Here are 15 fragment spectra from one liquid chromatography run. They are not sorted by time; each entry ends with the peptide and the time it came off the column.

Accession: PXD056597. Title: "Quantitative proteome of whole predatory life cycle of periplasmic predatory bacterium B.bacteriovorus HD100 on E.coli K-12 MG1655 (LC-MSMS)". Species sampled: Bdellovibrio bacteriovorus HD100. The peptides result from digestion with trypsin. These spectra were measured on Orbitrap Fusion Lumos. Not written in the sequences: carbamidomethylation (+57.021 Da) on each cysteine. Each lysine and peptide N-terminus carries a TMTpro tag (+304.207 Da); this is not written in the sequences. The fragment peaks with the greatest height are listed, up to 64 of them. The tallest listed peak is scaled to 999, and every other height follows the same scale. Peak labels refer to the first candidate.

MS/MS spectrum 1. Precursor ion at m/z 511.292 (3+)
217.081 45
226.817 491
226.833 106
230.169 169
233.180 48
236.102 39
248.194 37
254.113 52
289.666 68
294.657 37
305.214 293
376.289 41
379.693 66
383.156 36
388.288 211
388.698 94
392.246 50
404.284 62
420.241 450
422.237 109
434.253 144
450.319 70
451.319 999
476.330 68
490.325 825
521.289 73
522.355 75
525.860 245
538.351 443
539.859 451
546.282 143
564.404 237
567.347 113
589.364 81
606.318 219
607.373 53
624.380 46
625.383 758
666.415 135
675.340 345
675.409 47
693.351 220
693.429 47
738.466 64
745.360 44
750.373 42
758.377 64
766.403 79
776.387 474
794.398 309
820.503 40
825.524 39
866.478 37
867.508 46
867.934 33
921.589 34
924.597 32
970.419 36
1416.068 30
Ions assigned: y1+ = 451.319, y3+ = 625.383, b4-H2O+ = 776.387, b1+ = 420.241, y2+ = 538.351, b3-H2O+ = 675.340, b4+ = 794.398, tag ion = 305.214, b3+ = 693.351, b2+ = 606.318, a4+ = 766.403, y4+ = 738.466, y3-H2O+ = 607.373, a1+ = 392.246
Top candidate: DWSTLSSK
Probability correct: 0.99
Recorded at 61.9 min

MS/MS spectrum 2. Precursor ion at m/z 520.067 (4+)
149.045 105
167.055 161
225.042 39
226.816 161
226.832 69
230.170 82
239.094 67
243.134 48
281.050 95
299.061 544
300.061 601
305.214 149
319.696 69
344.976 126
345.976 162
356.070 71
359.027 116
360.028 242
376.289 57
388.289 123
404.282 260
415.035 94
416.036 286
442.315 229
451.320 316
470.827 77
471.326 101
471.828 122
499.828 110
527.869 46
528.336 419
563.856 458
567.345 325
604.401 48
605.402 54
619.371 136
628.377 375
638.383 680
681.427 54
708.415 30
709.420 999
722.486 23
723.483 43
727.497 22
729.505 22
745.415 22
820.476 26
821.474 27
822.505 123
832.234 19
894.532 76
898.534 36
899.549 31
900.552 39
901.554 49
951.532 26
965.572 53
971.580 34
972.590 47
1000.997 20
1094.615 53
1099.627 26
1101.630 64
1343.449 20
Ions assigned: y4++ = 563.856, y5++ = 628.377, y1+ = 451.320, b1+ = 404.282, tag ion = 305.214, y5-H2O++ = 619.371, b5+ = 822.505, a1+ = 376.289, b3+ = 604.401
Top candidate: VSIAFEDKQK
Probability correct: 0.95
Recorded at 62.4 min

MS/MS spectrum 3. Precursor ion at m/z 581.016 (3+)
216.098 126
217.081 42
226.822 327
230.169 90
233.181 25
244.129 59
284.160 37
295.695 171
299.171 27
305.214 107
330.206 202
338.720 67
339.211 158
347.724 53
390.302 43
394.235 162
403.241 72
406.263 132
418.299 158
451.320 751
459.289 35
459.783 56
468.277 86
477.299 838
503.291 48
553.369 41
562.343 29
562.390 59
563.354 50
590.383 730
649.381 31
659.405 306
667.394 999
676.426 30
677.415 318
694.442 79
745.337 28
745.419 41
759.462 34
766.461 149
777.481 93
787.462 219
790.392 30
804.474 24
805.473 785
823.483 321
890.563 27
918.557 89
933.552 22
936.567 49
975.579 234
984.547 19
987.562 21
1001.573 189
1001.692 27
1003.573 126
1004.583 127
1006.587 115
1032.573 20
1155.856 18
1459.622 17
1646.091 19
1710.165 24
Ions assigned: y3+ = 667.394, b2+ = 477.299, b5+ = 805.473, y1+ = 451.320, b3+ = 590.383, y5+ = 823.483, b4+ = 677.415, b4-H2O+ = 659.405, b7+ = 975.579, b5-H2O+ = 787.462, y4+ = 766.461, b1+ = 406.263, int SQ = 216.098, tag ion = 305.214, a5+ = 777.481, b6+ = 918.557, y5-H2O++ = 403.241, int GVS = 244.129, a3+ = 562.390, y6-H2O++ = 459.783, y6+ = 936.567, int SE = 217.081, b2-H2O+ = 459.289, y3-H2O+ = 649.381, int QLG = 299.171, a6+ = 890.563
Top candidate: TALSQLGVSEK
Probability correct: 0.99
Recorded at 64.6 min

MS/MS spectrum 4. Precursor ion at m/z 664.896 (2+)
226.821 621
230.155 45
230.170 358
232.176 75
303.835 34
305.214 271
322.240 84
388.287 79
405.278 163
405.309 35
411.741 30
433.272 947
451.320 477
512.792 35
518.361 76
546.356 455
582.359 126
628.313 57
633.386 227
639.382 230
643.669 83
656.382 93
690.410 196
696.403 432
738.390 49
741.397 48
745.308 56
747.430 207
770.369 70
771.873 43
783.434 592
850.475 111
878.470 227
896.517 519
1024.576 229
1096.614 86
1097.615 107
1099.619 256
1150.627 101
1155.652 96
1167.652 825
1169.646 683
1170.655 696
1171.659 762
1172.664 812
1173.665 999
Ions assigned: b1+ = 433.272, y5+ = 783.434, y6+ = 896.517, y1+ = 451.320, b2+ = 546.356, y4+ = 696.403, tag ion = 305.214, y3+ = 639.382, b6+ = 878.470, b3+ = 633.386, b5+ = 747.430, b4+ = 690.410, a1+ = 405.278, y2+ = 582.359, a6+ = 850.475, precursor-NH3++ = 656.382, a2+ = 518.361
Top candidate: QLSGGMK
Probability correct: 0.99
Recorded at 48.0 min

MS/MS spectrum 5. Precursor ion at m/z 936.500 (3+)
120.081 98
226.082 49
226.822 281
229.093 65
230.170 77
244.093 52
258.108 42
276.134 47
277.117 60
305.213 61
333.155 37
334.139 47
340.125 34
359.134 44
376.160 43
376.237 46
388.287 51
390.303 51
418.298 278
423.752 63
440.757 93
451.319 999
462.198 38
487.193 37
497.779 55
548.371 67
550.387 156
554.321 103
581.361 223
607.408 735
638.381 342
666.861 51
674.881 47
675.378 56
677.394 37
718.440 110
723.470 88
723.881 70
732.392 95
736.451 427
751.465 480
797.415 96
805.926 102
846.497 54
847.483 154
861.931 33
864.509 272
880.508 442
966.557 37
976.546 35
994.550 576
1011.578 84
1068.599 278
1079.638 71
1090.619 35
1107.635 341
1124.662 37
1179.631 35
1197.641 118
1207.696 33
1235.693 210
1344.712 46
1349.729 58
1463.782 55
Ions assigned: y1+ = 451.319, y3+ = 607.408, b6+ = 994.550, b4+ = 751.465, b5+ = 880.508, y4+ = 736.451, b3+ = 638.381, b7+ = 1107.635, b1+ = 418.298, y7+ = 1068.599, y5+ = 864.509, b2+ = 581.361, b8+ = 1235.693, y2+ = 550.387, y5-NH3+ = 847.483, y8+ = 1197.641, y4-H2O+ = 718.440, imm F = 120.081, a4+ = 723.470, y6+ = 1011.578, a7+ = 1079.638, int NN = 229.093, y5-H2O++ = 423.752, tag ion = 305.213, int FE = 277.117, b9+ = 1349.729, y6-NH3++ = 497.779, b10+ = 1463.782, y5-H2O+ = 846.497, int EN = 244.093, a1+ = 390.303, int EN-H2O = 226.082, int FQ = 276.134, int FEG = 334.139, y9+ = 1344.712, int NNF = 376.160, int QE = 258.108, int EGFQ = 462.198, int GFQ = 333.155, a6+ = 966.557, b6-H2O+ = 976.546, y8-H2O+ = 1179.631, a8+ = 1207.696
Top candidate: LYGLENLQNNFEGFQEGVK
Probability correct: 0.99
Recorded at 86.7 min

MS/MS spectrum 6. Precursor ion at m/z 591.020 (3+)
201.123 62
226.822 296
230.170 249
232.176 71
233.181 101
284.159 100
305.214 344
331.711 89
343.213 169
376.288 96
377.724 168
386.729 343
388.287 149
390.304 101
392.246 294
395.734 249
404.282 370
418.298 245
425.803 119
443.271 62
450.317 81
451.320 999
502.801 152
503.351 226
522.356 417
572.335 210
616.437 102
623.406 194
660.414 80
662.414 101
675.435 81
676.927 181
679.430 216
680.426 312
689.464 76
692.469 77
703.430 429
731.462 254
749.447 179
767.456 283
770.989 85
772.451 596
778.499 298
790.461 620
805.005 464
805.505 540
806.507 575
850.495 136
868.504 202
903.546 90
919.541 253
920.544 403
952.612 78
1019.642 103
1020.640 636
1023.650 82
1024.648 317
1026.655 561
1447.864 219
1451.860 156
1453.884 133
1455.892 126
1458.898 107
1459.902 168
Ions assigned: y1+ = 451.320, b5+ = 790.461, b5-H2O+ = 772.451, b4+ = 703.430, y2+ = 522.356, tag ion = 305.214, y4+ = 680.426, b1+ = 392.246, y5+ = 767.456, b3-H2O+ = 572.335, y6+ = 868.504, y3+ = 623.406, y5-H2O+ = 749.447, y6-H2O+ = 850.495, y4-H2O+ = 662.414, b6+ = 903.546, y4-H2O++ = 331.711, a4+ = 675.435
Top candidate: SPTISITSGTAK
Probability correct: 0.99
Recorded at 58.3 min

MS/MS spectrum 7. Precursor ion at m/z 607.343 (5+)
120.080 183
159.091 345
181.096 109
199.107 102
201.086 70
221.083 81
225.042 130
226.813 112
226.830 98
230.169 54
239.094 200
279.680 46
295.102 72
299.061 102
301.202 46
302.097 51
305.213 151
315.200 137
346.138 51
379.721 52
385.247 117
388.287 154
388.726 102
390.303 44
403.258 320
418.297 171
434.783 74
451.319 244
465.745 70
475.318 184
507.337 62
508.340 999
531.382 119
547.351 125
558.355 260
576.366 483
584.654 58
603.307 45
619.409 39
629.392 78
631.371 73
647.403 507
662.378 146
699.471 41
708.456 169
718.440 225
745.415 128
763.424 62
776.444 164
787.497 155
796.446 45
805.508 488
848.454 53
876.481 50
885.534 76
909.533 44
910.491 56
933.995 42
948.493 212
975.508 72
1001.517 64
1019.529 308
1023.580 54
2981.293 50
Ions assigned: y2+ = 508.340, b4+ = 647.403, y5+ = 805.508, b3+ = 576.366, imm W = 159.091, y5++ = 403.258, b8+ = 1019.529, b3-H2O+ = 558.355, y1+ = 451.319, b7+ = 948.493, b2+ = 475.318, imm F = 120.080, b1+ = 418.297, y4+ = 708.456, b5+ = 776.444, y5-H2O+ = 787.497, tag ion = 305.213, int NKD = 662.378, int NK = 547.351, int PT-H2O = 181.096, int PT = 199.107, b4-H2O+ = 629.392, b13-H2O++ = 975.508, int AE = 201.086, b8-H2O+ = 1001.517, int NKDT = 763.424, int WNKD = 848.454, int EGD = 302.097, b11++ = 876.481, int KDTF = 796.446, a1+ = 390.303, b12++ = 933.995, a4+ = 619.409
Top candidate: LGTAEGDAWNKDTFIPTVGK
Probability correct: 0.99
Recorded at 81.0 min

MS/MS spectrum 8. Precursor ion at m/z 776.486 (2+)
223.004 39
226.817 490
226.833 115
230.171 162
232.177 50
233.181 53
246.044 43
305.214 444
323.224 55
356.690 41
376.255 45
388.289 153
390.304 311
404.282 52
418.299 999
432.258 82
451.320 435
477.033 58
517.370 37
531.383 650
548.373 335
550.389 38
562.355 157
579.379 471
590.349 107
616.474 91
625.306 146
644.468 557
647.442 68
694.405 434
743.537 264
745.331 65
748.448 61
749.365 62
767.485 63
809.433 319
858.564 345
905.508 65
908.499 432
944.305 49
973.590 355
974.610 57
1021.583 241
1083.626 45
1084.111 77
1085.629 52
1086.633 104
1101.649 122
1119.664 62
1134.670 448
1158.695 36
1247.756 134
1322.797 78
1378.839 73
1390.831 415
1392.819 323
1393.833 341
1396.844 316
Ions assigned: b1+ = 418.299, b2+ = 531.383, b3+ = 644.468, y2+ = 579.379, y7+ = 1134.670, tag ion = 305.214, y1+ = 451.320, y3+ = 694.405, y5+ = 908.499, b6+ = 973.590, b5+ = 858.564, y4+ = 809.433, a1+ = 390.304, b4+ = 743.537, y6+ = 1021.583, y2-NH3+ = 562.355, b7+ = 1101.649, a3+ = 616.474, precursor-H2O++ = 767.485
Top candidate: ILIVDDQK
Probability correct: 0.99
Recorded at 71.6 min

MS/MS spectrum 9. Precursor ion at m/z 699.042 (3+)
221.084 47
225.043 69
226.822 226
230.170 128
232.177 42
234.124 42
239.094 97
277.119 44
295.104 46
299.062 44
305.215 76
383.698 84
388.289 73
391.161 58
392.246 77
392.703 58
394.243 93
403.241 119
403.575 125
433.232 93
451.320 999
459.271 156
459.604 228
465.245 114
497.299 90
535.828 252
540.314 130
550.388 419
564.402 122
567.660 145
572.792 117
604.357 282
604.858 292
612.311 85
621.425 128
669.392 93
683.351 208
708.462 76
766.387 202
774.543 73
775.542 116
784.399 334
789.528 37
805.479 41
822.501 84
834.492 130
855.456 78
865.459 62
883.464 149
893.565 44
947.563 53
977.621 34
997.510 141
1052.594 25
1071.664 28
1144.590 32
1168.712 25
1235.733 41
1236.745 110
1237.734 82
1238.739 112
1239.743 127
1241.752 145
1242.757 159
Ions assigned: y1+ = 451.320, y2+ = 550.388, b4+ = 784.399, b3+ = 683.351, b4-H2O+ = 766.387, b5+ = 883.464, b6+ = 997.510, y3+ = 621.425, y5-NH3++ = 403.241, b1+ = 465.245, b2+ = 612.311, y5+ = 822.501, y4+ = 708.462, tag ion = 305.215, b5-H2O+ = 865.459, int NFE = 391.161, y5-NH3+ = 805.479
Top candidate: CFATVNFENSAVK
Probability correct: 0.99
Recorded at 71.2 min

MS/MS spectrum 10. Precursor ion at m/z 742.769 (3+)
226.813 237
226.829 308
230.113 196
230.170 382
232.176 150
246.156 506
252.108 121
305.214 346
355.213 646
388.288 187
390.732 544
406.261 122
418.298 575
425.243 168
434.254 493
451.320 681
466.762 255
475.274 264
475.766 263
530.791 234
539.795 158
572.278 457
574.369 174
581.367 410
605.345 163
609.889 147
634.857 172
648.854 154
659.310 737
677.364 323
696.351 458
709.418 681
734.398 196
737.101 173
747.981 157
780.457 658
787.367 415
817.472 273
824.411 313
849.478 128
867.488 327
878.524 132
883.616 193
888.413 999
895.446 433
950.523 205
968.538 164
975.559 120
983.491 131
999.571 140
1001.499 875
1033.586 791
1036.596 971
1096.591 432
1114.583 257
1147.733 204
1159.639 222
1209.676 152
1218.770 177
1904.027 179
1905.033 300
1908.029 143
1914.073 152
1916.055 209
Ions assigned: y1+ = 451.320, b1+ = 434.254, b3+ = 696.351, b5+ = 895.446, tag ion = 305.214, b4+ = 824.411, y4+ = 1147.733, y2+ = 883.616, y5+ = 1218.770, y4++ = 574.369, y5++ = 609.889, a1+ = 406.261
Top candidate: EFDQALATYKK
Probability correct: 0.99
Recorded at 67.1 min

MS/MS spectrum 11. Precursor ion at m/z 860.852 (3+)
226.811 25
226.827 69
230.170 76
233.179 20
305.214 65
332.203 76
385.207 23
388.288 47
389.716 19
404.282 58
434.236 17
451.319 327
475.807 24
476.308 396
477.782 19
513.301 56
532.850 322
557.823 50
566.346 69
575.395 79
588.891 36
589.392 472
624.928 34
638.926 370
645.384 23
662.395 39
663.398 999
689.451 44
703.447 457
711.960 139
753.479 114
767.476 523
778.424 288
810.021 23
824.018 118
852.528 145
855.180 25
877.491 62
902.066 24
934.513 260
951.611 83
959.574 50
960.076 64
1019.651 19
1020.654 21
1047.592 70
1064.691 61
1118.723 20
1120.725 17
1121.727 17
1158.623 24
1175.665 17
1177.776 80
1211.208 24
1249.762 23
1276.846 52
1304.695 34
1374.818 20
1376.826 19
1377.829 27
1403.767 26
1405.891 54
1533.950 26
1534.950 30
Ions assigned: y3+ = 663.398, b8++ = 767.476, b5++ = 589.392, b7++ = 703.447, b3++ = 476.308, b6++ = 638.926, y1+ = 451.319, b4++ = 532.850, y4+ = 778.424, y6+ = 934.513, b10++ = 852.528, b9++ = 824.018, b3+ = 951.611, b5+ = 1177.776, y3++ = 332.203, y7+ = 1047.592, y2+ = 566.346, tag ion = 305.214, b12++ isotope = 960.076, y5+ = 877.491, b4+ = 1064.691, b1+ = 404.282, b7+ = 1405.891, b6+ = 1276.846, b12++ = 959.574, y9+ = 1304.695, b8+ isotope = 1534.950, y10+ = 1403.767, b8+ = 1533.950, precursor-NH3+++ = 855.180, y8-NH3+ = 1158.623, b11++ = 902.066, int LGVD = 385.207, y3-H2O+ = 645.384, y4++ = 389.716, y8+ = 1175.665
Top candidate: VKDIIVEQLGVDPDK
Probability correct: 0.99
Recorded at 82.6 min

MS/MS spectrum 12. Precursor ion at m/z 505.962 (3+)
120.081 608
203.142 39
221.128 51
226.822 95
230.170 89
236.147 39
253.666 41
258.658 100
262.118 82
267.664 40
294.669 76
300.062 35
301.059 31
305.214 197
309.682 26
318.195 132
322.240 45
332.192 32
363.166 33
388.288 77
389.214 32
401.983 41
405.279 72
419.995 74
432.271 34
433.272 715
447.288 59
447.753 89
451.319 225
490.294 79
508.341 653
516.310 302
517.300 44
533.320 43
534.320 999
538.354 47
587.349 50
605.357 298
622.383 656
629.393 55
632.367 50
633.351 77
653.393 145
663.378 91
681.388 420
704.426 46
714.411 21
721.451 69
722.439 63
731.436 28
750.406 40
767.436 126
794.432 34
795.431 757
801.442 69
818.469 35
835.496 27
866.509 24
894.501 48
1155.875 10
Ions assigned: b2+ = 534.320, b4+ = 795.431, b1+ = 433.272, y3+ = 622.383, y2+ = 508.341, imm F = 120.081, b3+ = 681.388, b2-H2O+ = 516.310, y3-NH3+ = 605.357, y1+ = 451.319, tag ion = 305.214, a3+ = 653.393, a4+ = 767.436, b3-H2O+ = 663.378, int FN = 262.118, a1+ = 405.279, y4+ = 721.451, b5+ = 894.501, y4-NH3+ = 704.426, y5-NH3+ = 818.469, int TFN = 363.166, y5+ = 835.496, a5+ = 866.509
Top candidate: QTFNVNGK
Probability correct: 0.99
Recorded at 51.0 min

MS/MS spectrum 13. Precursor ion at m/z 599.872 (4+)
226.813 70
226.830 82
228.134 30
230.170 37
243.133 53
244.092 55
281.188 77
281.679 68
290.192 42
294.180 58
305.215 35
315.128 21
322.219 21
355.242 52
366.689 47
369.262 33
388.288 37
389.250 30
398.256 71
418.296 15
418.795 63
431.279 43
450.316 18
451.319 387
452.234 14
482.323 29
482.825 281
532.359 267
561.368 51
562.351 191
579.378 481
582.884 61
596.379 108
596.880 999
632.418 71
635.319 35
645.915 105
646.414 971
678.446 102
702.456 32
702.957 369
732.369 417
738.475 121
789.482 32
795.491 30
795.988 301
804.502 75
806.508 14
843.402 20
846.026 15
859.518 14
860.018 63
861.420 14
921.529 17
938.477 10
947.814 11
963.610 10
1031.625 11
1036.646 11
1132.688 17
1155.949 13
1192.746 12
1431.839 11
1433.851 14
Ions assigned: b5++ = 596.880, b6++ = 646.414, y2+ = 579.378, y1+ = 451.319, b7++ = 702.957, b9++ = 795.988, b3++ = 482.825, b4++ = 532.359, y2-NH3+ = 562.351, b8++ = 738.475, y3+ = 678.446, y2-NH3++ = 281.679, b2++ = 418.795, b10++ = 860.018, int DQ = 244.092, y2-H2O+ = 561.368, y2++ = 290.192, tag ion = 305.215, b1++ = 369.262, y4-NH3+ = 789.482, int VQ = 228.134, int ADQ = 315.128, y5+ = 921.529, y4+ = 806.508, b5+ = 1192.746
Top candidate: KVQVEVLADQVQK
Probability correct: 0.99
Recorded at 67.2 min

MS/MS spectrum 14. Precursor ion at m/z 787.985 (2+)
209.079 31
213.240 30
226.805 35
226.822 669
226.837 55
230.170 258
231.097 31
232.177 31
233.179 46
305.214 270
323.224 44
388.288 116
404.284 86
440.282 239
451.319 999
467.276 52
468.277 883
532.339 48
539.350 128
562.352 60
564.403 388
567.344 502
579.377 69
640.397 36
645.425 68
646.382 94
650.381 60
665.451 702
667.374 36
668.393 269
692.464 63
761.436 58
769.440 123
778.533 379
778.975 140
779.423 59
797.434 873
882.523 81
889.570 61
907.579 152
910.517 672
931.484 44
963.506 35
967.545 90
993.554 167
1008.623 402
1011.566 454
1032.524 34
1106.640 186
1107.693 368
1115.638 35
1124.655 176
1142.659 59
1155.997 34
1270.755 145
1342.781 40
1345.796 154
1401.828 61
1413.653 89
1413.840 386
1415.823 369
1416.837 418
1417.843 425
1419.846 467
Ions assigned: y1+ = 451.319, b1+ = 468.277, b4+ = 797.434, y3+ = 665.451, b5+ = 910.517, b2+ = 567.344, b6+ = 1011.566, y6+ = 1008.623, y2+ = 564.403, y4+ = 778.533, y7+ = 1107.693, tag ion = 305.214, b3+ = 668.393, a1+ = 440.282, b7-H2O+ = 1106.640, b7+ = 1124.655, b6-H2O+ = 993.554, y5+ = 907.579, precursor-H2O++ = 778.975, a2+ = 539.350, a4+ = 769.440, a5+ = 882.523, y5-H2O+ = 889.570, b3-H2O+ = 650.381, b4-H2O+ = 779.423, a3+ = 640.397, int TE = 231.097
Top candidate: YVTEITLK
Probability correct: 0.99
Recorded at 73.0 min

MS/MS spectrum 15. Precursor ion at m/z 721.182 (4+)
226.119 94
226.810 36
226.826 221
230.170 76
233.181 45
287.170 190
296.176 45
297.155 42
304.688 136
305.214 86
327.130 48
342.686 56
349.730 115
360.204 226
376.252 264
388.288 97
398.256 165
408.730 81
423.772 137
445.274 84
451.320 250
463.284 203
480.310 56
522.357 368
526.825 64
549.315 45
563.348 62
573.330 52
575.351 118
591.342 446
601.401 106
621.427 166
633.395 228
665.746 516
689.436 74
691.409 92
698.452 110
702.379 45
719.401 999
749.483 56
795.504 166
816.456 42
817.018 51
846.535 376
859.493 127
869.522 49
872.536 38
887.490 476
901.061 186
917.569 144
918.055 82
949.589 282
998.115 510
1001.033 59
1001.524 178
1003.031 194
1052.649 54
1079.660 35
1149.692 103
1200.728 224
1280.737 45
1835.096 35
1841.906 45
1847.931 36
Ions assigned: b4+ = 719.401, y14+++ = 665.746, y14++ = 998.115, b6+ = 887.490, b3+ = 591.342, y5+ = 846.535, y2+ = 522.357, y13++ = 949.589, b1+ = 376.252, y1+ = 451.320, y13+++ = 633.395, y9+ = 1200.728, b2+ = 463.284, y12++ = 901.061, int PPPAK = 795.504, y3+ = 621.427, y6+ = 917.569, y5++ = 423.772, a6+ = 859.493, int PPAK = 698.452, int PAK = 601.401, int QP = 226.119, a4+ = 691.409, tag ion = 305.214, b2-H2O+ = 445.274, a3+ = 563.348, y4+ = 749.483, b3-H2O+ = 573.330, y10++ = 817.018, b4-NH3+ = 702.379, b5+ = 816.456, int QPA = 297.155
Top candidate: ASQQPAPPPAKPSVAPQVAK
Probability correct: 0.99
Recorded at 54.0 min